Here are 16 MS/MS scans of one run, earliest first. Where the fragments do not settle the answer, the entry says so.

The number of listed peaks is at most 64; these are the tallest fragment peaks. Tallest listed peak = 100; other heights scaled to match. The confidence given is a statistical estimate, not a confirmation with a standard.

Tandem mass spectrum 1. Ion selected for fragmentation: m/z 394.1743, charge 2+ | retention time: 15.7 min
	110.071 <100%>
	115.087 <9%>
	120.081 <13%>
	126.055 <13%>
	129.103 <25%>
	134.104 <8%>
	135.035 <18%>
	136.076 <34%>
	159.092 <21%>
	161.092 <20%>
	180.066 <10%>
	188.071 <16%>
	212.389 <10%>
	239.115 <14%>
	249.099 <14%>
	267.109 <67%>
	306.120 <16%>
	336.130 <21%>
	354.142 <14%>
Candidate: HESAAMAA (confidence 0.80)
Assigned peaks:
110.071  H immonium
161.092  y2
239.115  a2
249.099  b2-H2O
267.109  b2
336.130  b3-H2O
354.142  b3

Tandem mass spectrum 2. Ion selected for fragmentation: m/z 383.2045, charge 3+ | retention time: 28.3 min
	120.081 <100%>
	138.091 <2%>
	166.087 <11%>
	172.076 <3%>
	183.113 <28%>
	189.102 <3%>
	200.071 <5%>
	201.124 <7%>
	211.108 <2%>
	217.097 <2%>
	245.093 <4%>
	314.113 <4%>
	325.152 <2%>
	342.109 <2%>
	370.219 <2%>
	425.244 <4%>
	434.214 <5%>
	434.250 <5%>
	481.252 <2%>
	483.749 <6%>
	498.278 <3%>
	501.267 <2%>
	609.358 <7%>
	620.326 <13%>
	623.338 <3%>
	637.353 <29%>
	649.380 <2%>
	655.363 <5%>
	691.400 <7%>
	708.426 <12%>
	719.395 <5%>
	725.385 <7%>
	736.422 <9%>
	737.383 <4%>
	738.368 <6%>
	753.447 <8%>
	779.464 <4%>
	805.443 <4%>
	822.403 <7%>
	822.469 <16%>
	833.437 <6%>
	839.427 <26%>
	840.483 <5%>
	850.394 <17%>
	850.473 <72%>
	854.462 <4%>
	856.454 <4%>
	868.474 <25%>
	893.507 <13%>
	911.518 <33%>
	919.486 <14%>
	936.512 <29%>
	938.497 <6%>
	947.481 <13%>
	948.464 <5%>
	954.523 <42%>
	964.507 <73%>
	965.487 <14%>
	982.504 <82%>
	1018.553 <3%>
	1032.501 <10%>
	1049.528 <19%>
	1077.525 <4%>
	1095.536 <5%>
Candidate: EVNRRVNNF (confidence 0.99)
Modified residues: none; Monoisotopic mass: 1146.5894 Da; Protein: Long-chain-fatty-acid--CoA ligase 4 (ACSL4, O60488)
Assigned peaks:
120.081  F immonium
166.087  y1
201.124  a2
211.108  b2-H2O
325.152  b3-H2O
370.219  int. VNR
481.252  b4-H2O
501.267  y8-NH3++
637.353  b5-H2O
655.363  b5
736.422  b6-H2O
805.443  y6
840.483  a7
868.474  b7
919.486  y7
964.507  b8-H2O
965.487  b8-NH3
1018.553  y8

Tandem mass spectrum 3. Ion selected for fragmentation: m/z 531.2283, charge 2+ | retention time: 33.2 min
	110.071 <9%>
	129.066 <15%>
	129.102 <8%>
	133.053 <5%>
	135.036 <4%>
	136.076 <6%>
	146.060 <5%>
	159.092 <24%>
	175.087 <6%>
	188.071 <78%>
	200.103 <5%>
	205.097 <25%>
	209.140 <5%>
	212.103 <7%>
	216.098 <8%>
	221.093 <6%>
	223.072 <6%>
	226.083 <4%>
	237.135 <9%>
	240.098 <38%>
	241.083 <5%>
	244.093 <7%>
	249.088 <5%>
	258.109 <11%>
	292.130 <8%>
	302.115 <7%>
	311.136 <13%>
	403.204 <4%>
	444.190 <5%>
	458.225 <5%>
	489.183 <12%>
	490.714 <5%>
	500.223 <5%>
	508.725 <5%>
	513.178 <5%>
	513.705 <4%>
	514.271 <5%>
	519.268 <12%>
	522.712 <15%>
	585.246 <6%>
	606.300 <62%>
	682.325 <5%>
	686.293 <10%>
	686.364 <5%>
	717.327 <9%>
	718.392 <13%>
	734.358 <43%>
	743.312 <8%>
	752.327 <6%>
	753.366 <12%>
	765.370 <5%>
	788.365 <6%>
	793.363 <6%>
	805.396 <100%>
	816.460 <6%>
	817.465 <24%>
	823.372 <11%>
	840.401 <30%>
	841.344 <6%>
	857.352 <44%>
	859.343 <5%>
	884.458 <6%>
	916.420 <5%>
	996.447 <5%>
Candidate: HVM[+15.9949]SNTGNW (confidence 0.99)
Modified residues: oxidation on M3; Monoisotopic mass: 1060.4396 Da; Protein: Nucleoporin NUP35 (NUP35, Q8NFH5)
Assigned peaks:
110.071  H immonium
159.092  W immonium
205.097  y1
209.140  a2
237.135  b2
302.115  y2-NH3
522.712  prec-NH3++
585.246  b5
686.293  b6
743.312  b7
793.363  b8-CH4SO
857.352  b8
Probably mixed in: EQAQSRASW [z=2] - b2 258.109, y2 292.130, y4 519.268, y5 606.300, y6 734.358, y7 805.396

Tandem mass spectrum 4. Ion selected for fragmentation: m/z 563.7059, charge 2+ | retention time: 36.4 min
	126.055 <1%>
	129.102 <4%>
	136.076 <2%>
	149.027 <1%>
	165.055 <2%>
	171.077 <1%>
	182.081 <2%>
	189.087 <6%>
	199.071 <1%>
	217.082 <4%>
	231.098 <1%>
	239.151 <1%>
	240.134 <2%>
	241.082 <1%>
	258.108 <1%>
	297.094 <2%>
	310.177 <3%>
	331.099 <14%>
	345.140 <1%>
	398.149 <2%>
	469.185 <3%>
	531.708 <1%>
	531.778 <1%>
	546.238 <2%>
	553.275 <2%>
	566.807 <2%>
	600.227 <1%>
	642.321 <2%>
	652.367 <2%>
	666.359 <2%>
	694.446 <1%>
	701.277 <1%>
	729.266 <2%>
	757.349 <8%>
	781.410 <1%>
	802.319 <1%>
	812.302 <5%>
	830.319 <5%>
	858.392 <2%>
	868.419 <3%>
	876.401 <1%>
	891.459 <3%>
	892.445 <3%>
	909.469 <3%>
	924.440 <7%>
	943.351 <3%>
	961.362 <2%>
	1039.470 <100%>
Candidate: MEHAMETMM[+15.9949] (confidence 0.85)
Modified residues: oxidation on M9; Monoisotopic mass: 1125.3963 Da; Protein: Protein S100-A10 (S100A10, P60903)
Assigned peaks:
297.094  y2
398.149  b3
469.185  b4
531.708  prec-CH4SO++
600.227  b5
701.277  a6
729.266  b6
802.319  a7
812.302  b7-H2O
830.319  b7
943.351  b8-H2O
961.362  b8
Probably mixed in: SEQETLQKY [z=2] - y1 182.081, b2 217.082, y2 310.177, b3 345.140, y5 652.367, y6 781.410, y7 909.469

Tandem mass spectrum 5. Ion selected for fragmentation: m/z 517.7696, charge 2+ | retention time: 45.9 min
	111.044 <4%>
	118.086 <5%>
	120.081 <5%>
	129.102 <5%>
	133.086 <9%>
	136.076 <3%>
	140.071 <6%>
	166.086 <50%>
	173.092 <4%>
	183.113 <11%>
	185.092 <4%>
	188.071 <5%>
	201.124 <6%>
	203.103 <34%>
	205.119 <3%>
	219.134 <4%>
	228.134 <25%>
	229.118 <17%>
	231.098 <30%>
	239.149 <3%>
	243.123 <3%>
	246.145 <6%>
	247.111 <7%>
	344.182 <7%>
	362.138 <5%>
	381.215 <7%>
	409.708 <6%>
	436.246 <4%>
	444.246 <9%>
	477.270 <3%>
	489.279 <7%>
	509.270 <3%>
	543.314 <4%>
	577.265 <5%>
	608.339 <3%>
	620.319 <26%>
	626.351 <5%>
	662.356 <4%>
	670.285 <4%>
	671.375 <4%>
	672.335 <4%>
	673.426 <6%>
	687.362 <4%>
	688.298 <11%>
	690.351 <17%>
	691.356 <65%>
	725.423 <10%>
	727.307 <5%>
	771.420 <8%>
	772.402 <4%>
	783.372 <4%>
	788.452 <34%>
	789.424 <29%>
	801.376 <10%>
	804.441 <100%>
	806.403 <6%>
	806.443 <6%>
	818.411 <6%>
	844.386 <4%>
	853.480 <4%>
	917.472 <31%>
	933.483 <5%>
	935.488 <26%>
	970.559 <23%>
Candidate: TELAMRQSV (confidence 0.99)
Modified residues: none; Monoisotopic mass: 1033.5226 Da; Protein: Keratin, type I cytoskeletal 18 (KRT18, P05783)
Assigned peaks:
118.086  y1
203.103  a2
205.119  y2
231.098  b2
344.182  b3
489.279  y4
620.319  y5
691.356  y6
804.441  y7
933.483  y8
Probably mixed in: VM[+15.9949]DSKIVQV [z=2] - y2 246.145, b2 247.111, b3 362.138, b5 577.265, y6 673.426, b6 690.351, y7 788.452, b7 789.424, b8 917.472, y8 935.488

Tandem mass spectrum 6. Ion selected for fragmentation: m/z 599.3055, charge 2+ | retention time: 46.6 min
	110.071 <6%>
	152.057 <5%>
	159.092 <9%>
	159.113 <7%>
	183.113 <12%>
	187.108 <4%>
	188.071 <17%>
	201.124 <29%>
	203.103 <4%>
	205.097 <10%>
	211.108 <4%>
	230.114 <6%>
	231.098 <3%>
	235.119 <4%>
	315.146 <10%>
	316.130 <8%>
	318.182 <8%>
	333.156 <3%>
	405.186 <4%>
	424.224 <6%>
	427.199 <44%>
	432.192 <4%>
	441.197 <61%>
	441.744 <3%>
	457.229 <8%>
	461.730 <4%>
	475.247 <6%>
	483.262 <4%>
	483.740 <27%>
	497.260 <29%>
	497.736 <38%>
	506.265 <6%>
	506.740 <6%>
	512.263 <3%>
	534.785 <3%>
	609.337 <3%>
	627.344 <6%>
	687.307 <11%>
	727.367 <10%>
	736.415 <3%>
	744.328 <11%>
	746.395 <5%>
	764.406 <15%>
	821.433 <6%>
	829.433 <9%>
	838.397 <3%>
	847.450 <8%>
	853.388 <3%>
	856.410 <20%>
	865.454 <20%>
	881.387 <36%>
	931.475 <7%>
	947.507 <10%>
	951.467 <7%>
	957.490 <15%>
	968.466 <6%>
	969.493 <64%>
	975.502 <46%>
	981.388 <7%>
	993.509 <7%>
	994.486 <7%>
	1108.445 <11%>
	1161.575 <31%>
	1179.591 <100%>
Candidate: EVLERHTQW (confidence 0.99)
Modified residues: none; Monoisotopic mass: 1196.5938 Da; Protein: Cdc42-interacting protein 4 (TRIP10, Q15642)
Assigned peaks:
110.071  H immonium
159.092  W immonium
201.124  a2
205.097  y1
211.108  b2-H2O
315.146  y2-H2O
316.130  y2-NH3
333.156  y2
424.224  b7-H2O++
497.260  b8++
534.785  y8++
609.337  b5-H2O
627.344  b5
727.367  y5
736.415  a6
746.395  b6-H2O
764.406  b6
838.397  y6-H2O
847.450  b7-H2O
856.410  y6
865.454  b7
969.493  y7
975.502  b8-H2O
993.509  b8
Probably mixed in: TEGRQDGHLW [z=2] - b2 231.098, y2 318.182, y4 512.263, b6 687.307, b7 744.328, b8 881.387, y8 968.466

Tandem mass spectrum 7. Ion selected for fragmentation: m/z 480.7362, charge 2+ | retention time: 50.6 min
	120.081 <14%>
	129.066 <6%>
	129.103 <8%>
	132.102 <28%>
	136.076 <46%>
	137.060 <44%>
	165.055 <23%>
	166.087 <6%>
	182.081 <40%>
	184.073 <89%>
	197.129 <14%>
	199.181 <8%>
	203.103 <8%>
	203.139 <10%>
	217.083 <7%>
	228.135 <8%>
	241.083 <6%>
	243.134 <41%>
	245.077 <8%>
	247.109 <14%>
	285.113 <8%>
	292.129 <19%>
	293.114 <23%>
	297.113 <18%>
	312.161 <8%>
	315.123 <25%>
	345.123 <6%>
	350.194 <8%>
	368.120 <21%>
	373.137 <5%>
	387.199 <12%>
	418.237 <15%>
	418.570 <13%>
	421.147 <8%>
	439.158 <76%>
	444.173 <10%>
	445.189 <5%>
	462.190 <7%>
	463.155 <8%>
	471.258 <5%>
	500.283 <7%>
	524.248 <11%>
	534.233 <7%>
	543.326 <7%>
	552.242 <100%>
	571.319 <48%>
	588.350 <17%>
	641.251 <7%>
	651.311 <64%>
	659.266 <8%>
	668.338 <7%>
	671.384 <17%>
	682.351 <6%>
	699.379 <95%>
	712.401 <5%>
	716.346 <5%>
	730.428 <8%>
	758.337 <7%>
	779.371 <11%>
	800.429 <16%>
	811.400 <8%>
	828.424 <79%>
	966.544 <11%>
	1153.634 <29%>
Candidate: DEQASQVAL (confidence 0.99)
Modified residues: none; Monoisotopic mass: 959.4560 Da; Protein: Tumor necrosis factor receptor superfamily member 25 (TNFRSF25, Q93038)
Assigned peaks:
132.102  y1
203.139  y2
217.083  a2
245.077  b2
373.137  b3
444.173  b4
641.251  b6-H2O
659.266  b6
758.337  b7

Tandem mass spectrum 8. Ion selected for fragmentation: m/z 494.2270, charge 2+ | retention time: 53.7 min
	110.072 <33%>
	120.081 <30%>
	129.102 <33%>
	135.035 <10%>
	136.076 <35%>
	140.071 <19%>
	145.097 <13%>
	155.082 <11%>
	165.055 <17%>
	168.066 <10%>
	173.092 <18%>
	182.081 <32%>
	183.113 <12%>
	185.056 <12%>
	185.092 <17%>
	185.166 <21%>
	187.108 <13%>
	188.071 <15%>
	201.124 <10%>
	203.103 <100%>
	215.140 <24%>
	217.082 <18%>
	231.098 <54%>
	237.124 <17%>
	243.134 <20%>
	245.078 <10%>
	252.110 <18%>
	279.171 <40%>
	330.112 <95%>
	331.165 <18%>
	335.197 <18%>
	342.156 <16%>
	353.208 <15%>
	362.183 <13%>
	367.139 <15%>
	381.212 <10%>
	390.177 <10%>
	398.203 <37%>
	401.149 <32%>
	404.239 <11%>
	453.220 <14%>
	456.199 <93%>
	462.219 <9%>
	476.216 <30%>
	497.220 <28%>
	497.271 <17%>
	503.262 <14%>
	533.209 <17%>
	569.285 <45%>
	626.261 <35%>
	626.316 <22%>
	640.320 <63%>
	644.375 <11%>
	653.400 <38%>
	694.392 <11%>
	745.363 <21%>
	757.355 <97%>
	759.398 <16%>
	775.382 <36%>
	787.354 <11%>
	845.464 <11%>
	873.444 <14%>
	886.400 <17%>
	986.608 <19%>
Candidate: TEMEVHEL (confidence 0.99)
Modified residues: none; Monoisotopic mass: 986.4379 Da; Protein: Phosphatase and actin regulator 1 (PHACTR1, Q9C0D0)
Assigned peaks:
110.072  H immonium
203.103  a2
231.098  b2
243.134  y2-H2O
398.203  y3
497.220  int. MEVH
497.271  y4
626.316  y5
757.355  y6
886.400  y7

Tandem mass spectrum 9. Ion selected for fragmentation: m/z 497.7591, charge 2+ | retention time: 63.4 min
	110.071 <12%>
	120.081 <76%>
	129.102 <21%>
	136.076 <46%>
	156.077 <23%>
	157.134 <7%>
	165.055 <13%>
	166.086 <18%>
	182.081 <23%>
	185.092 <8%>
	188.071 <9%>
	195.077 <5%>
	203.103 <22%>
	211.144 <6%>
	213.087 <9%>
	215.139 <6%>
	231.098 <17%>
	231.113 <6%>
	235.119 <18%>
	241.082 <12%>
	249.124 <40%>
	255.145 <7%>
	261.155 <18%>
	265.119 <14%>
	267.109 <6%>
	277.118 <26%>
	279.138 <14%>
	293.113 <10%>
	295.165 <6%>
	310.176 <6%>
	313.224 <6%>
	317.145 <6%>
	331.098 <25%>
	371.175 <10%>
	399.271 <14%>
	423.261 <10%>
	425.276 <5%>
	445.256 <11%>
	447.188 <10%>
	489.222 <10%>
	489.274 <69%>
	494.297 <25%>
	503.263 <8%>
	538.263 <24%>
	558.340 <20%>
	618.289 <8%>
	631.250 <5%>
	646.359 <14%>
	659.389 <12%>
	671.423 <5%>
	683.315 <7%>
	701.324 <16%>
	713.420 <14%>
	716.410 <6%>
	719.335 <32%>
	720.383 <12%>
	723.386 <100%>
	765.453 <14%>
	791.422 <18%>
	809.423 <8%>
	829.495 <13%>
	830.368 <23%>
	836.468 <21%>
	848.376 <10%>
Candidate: EEEIAKLY (confidence 0.90)
Modified residues: none; Monoisotopic mass: 993.5019 Da; Protein: Kinesin-1 heavy chain (KIF5B, P33176)
Assigned peaks:
136.076  Y immonium
182.081  y1
231.098  a2
241.082  b2-H2O
295.165  y2
423.261  y3
494.297  y4
683.315  b6-NH3
Probably mixed in: FETDFTVH [z=2] - y1 156.077, y2 255.145, b2 277.118, y4 503.263, y5 618.289, y6 719.335, y7 848.376

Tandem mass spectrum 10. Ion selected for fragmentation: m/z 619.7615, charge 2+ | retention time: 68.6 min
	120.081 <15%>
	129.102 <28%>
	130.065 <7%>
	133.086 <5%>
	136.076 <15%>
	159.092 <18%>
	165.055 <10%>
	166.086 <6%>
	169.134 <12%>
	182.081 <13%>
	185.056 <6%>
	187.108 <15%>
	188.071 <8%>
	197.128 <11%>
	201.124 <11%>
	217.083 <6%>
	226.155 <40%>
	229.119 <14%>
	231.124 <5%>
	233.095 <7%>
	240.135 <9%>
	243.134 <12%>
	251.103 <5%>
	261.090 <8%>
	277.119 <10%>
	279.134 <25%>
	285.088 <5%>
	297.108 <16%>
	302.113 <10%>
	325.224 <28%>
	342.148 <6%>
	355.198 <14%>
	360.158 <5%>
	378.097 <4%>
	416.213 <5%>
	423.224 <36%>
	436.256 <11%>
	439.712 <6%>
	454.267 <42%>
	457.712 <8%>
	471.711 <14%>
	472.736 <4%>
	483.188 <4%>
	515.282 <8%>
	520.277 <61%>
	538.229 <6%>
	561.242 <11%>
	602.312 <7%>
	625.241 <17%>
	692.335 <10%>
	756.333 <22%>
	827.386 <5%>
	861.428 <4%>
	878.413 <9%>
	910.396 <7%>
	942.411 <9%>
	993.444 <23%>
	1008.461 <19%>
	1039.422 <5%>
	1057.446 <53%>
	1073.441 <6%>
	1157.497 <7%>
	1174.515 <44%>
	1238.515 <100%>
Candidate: DDM[+15.9949]KHLWDY (confidence 0.99)
Modified residues: oxidation on M3; Monoisotopic mass: 1237.5074 Da; Protein: Actin-related protein 2 (ACTR2, P61160)
Assigned peaks:
136.076  Y immonium
159.092  W immonium
182.081  y1
297.108  y2
378.097  b3
471.711  b7++
483.188  y3
625.241  b5-H2O
692.335  b6-CH4SO
756.333  b6
861.428  y6
878.413  b7-CH4SO
942.411  b7
993.444  b8-CH4SO
1008.461  y7
1039.422  b8-H2O
1057.446  b8
1238.515  prec

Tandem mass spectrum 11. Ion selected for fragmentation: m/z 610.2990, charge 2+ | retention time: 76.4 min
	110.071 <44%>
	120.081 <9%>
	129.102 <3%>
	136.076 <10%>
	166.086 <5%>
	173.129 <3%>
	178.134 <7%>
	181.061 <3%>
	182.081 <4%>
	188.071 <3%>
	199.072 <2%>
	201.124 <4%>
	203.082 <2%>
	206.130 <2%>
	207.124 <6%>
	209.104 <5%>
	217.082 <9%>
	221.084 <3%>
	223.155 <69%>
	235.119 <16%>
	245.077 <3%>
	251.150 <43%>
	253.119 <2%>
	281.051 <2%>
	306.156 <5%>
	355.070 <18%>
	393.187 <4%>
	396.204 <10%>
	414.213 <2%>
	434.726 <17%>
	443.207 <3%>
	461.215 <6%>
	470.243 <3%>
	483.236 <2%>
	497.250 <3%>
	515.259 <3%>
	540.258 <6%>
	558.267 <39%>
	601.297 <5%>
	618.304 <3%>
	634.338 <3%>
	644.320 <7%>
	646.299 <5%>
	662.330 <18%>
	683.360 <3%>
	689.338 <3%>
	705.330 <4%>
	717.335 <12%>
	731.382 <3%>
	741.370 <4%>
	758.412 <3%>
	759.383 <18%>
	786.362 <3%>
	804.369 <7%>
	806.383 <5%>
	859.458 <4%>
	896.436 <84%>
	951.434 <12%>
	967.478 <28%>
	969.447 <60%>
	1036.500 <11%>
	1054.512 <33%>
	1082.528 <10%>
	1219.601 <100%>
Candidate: HIYTFPHASF (confidence 0.99)
Modified residues: none; Monoisotopic mass: 1218.5822 Da; Protein: Butyrophilin subfamily 3 member A3 (BTN3A3, O00478)
Assigned peaks:
110.071  H immonium
120.081  F immonium
136.076  Y immonium
166.086  y1
207.124  int. PH-CO
209.104  int. HA
223.155  a2
235.119  int. PH
251.150  b2
253.119  y2
306.156  int. PHA
393.187  int. PHAS
396.204  b3-H2O
414.213  b3
443.207  y4-H2O
461.215  y4
483.236  int. TFPH
497.250  b4-H2O
515.259  b4
540.258  y5-H2O
558.267  y5
601.297  prec-H2O++
634.338  a5
644.320  b5-H2O
662.330  b5
705.330  y6
741.370  b6-H2O
759.383  b6
806.383  y7
896.436  b7
951.434  y8-H2O
967.478  b8
969.447  y8
1036.500  b9-H2O
1054.512  b9
1082.528  y9

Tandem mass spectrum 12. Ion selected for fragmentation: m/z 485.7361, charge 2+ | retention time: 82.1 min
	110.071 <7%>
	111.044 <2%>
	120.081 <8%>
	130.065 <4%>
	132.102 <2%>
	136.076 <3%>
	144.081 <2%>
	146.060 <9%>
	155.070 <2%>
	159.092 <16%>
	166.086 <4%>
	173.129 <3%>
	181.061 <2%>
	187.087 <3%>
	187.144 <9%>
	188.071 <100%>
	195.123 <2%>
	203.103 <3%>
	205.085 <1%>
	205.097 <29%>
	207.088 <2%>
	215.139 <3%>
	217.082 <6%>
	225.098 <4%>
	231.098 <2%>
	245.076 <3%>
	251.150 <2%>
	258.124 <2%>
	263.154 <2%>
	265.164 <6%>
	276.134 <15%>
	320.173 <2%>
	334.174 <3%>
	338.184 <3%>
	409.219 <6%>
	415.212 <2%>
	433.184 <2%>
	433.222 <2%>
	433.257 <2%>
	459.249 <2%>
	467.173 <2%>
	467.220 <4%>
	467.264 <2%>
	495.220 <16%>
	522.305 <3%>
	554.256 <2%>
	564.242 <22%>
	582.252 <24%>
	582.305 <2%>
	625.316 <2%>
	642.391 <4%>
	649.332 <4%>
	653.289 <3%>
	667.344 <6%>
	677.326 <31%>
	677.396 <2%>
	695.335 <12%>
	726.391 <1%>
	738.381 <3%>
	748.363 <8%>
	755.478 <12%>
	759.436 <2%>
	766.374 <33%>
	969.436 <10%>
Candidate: DEIHSIAW (confidence 0.99)
Modified residues: none; Monoisotopic mass: 969.4556 Da; Protein: Gem-associated protein 5 (GEMIN5, Q8TEQ6)
Assigned peaks:
110.071  H immonium
159.092  W immonium
187.087  y1-H2O
205.097  y1
207.088  int. HS-H2O
217.082  a2
225.098  int. HS
245.076  b2
251.150  int. IH
258.124  y2-H2O
276.134  y2
320.173  int. IHS-H2O
338.184  int. IHS
409.219  int. HSIA
495.220  b4
554.256  a5
564.242  b5-H2O
582.252  b5
667.344  a6
677.326  b6-H2O
695.335  b6
726.391  y6
738.381  a7
748.363  b7-H2O
766.374  b7

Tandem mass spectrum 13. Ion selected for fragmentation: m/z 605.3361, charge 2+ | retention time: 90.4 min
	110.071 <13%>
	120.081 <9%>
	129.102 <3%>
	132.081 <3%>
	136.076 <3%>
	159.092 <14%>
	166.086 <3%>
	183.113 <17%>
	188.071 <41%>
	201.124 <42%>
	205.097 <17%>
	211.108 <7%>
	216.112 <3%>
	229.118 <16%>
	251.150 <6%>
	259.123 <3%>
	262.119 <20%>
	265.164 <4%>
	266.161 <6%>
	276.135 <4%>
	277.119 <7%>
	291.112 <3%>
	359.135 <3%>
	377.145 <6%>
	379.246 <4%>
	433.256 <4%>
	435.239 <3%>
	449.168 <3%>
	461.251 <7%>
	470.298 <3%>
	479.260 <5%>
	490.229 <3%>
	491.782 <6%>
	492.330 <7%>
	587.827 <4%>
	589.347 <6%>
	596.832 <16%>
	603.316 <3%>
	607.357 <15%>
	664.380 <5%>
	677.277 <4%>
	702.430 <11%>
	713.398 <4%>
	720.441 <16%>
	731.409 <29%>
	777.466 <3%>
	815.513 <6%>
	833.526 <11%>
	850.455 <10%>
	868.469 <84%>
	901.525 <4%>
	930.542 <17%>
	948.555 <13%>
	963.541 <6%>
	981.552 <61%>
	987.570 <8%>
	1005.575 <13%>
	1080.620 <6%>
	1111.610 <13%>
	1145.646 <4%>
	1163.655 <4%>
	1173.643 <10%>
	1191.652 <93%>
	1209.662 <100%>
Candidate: EVIHKLLDGW (confidence 0.99)
Modified residues: none; Monoisotopic mass: 1208.6554 Da
Assigned peaks:
110.071  H immonium
159.092  W immonium
201.124  a2
205.097  y1
211.108  b2-H2O
229.118  b2
251.150  int. IH
262.119  y2
266.161  int. HK
359.135  y3-H2O
377.145  y3
379.246  int. IHK
461.251  b4-H2O
470.298  int. KLLD
479.260  b4
490.229  y4
492.330  int. IHKL
589.347  b5-H2O
603.316  y5
607.357  b5
702.430  b6-H2O
713.398  y6-H2O
720.441  b6
731.409  y6
815.513  b7-H2O
833.526  b7
850.455  y7-H2O
868.469  y7
930.542  b8-H2O
948.555  b8
963.541  y8-H2O
981.552  y8
987.570  b9-H2O
1005.575  b9
1080.620  y9
1209.662  prec

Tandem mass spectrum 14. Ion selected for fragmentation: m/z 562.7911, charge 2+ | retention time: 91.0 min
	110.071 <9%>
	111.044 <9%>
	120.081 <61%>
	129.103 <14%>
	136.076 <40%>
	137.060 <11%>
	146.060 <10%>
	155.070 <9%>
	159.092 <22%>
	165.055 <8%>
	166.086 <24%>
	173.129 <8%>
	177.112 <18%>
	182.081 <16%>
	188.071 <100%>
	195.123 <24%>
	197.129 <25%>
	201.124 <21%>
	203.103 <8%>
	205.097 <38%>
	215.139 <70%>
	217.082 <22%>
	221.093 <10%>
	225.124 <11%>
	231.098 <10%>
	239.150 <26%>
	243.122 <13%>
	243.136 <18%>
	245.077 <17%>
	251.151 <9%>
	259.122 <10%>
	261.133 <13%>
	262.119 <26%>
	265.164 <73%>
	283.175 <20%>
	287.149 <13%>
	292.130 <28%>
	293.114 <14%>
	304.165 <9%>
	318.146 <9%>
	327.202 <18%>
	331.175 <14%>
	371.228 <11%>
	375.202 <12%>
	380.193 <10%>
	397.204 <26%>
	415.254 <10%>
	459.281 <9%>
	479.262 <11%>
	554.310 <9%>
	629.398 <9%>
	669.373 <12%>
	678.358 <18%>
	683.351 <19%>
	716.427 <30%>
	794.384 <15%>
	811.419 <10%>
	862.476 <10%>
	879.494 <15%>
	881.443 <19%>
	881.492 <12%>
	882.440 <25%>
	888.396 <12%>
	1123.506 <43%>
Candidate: ELAQELHVW (confidence 0.99)
Modified residues: none; Monoisotopic mass: 1123.5662 Da; Protein: Cytosolic purine 5'-nucleotidase (NT5C2, P49902)
Assigned peaks:
110.071  H immonium
159.092  W immonium
205.097  y1
215.139  a2
225.124  b2-H2O
243.136  b2
304.165  y2
380.193  int. ELH
397.204  y6-H2O++
479.262  int. ELHV
554.310  y4
683.351  y5
794.384  y6-NH3
811.419  y6
882.440  y7

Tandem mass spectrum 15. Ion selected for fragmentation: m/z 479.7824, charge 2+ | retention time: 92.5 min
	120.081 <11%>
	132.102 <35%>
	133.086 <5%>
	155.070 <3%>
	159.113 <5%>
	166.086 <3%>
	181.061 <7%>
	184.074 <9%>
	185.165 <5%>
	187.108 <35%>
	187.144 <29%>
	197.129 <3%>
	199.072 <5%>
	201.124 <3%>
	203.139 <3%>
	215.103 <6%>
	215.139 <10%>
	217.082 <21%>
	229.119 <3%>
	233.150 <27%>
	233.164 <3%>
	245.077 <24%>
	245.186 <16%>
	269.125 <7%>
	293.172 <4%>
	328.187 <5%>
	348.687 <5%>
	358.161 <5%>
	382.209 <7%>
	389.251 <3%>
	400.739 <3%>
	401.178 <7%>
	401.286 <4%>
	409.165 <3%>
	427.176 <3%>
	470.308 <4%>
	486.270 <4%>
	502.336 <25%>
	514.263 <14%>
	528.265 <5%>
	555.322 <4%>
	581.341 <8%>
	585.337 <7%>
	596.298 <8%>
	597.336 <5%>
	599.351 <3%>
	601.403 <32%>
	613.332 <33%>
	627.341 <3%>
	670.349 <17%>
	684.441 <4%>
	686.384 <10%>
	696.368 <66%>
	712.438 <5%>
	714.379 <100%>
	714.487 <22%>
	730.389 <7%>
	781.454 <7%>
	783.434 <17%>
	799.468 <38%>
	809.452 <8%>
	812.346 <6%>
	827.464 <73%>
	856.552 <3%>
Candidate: DERLVTLL (confidence 0.85)
Modified residues: none; Monoisotopic mass: 957.5495 Da
Assigned peaks:
132.102  y1
187.144  int. TL-CO
197.129  int. TL-H2O
201.124  int. VT
215.139  int. TL
217.082  a2
245.077  b2
245.186  y2
348.687  b6-H2O++
401.178  b3
470.308  int. RLVT
486.270  a4
514.263  b4
585.337  a5
613.332  b5
686.384  a6
696.368  b6-H2O
714.379  b6
714.487  y6
799.468  a7
809.452  b7-H2O
827.464  b7

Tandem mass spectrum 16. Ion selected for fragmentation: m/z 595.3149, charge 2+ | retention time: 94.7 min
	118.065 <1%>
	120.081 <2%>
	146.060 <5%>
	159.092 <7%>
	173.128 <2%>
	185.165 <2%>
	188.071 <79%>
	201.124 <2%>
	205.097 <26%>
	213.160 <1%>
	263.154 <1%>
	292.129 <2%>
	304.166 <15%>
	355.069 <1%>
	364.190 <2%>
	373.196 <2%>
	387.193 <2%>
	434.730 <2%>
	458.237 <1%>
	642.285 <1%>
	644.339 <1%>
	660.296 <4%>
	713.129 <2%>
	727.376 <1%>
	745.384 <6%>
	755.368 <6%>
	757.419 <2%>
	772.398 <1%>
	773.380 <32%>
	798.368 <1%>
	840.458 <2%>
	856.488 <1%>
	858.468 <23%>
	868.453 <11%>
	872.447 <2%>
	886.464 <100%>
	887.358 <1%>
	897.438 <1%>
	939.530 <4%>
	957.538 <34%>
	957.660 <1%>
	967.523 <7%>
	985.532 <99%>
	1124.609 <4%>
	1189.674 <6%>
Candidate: ETARDSILVW (confidence 0.99)
Modified residues: none; Monoisotopic mass: 1188.6139 Da; Protein: Nesprin-1 (SYNE1, Q8NF91)
Assigned peaks:
159.092  W immonium
173.128  int. SI-CO
185.165  int. LV-CO
201.124  int. SI
205.097  y1
213.160  int. LV
304.166  y2
387.193  b7++
434.730  b8-H2O++
458.237  b4
642.285  b6-H2O
660.296  b6
745.384  a7
755.368  b7-H2O
773.380  b7
858.468  a8
868.453  b8-H2O
886.464  b8
957.538  a9
967.523  b9-H2O
985.532  b9

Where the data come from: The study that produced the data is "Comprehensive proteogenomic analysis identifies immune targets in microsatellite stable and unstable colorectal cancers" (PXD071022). The origin of the sample is Homo sapiens. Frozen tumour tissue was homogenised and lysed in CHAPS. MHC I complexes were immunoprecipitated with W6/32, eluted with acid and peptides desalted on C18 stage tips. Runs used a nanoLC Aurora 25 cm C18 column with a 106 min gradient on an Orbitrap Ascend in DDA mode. There was no protease digestion in this experiment. The instrument was Orbitrap Ascend.